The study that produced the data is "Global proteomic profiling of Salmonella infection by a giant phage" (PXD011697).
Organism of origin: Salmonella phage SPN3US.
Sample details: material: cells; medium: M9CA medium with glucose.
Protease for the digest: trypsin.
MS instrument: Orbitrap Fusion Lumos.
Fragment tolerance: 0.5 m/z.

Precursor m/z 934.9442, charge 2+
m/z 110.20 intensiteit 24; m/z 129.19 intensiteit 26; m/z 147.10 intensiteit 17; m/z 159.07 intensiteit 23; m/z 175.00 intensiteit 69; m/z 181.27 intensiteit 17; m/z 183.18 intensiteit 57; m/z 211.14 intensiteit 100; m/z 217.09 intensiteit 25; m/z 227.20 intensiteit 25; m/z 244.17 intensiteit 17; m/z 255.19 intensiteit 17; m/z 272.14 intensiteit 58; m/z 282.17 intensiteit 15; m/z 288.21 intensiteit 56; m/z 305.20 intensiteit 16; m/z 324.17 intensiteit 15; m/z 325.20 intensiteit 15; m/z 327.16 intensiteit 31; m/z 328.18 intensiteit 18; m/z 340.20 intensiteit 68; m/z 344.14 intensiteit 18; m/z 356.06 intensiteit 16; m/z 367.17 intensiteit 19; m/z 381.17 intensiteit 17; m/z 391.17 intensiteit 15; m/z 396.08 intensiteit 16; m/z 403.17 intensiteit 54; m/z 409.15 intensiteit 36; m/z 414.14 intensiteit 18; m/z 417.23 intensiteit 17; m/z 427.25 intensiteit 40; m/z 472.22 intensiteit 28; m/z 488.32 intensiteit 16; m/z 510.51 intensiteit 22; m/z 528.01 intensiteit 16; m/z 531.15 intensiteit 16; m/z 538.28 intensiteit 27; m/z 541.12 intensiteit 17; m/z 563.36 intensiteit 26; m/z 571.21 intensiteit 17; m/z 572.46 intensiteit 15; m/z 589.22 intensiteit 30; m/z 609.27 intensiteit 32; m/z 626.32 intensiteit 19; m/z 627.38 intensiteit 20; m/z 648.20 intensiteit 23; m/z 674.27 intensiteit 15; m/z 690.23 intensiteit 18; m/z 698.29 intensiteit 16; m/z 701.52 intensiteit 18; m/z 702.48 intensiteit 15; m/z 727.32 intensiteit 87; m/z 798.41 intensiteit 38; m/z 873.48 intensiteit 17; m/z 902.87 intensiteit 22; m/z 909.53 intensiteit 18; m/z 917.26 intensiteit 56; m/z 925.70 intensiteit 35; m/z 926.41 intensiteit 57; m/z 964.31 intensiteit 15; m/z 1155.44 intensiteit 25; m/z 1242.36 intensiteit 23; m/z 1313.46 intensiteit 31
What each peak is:
y1	175.00
a2	183.18
b2	211.14
y2-17	255.19
y2	272.14
b3	340.20
y3	403.17
b4-18	409.15
b4	427.25
y4	531.15
b5-18	538.28
b6-18	609.27
b6	627.38
y6	727.32
y7	798.41
precursor-18(2+)	925.70
y8	926.41
y10	1155.44
y12	1313.46
Peptide matches:
- [Delta:H(2)C(2)]-LAESEASNDQAPVQMPR (confidence 85%)
PTMs: an acetaldehyde adduct on the N-terminus
Monoisotopic mass: 1867.8734 Da
Share of listed intensity explained: 48%
Cleavages seen: 13 of 16
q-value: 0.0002
Observed mass: 1867.874 Da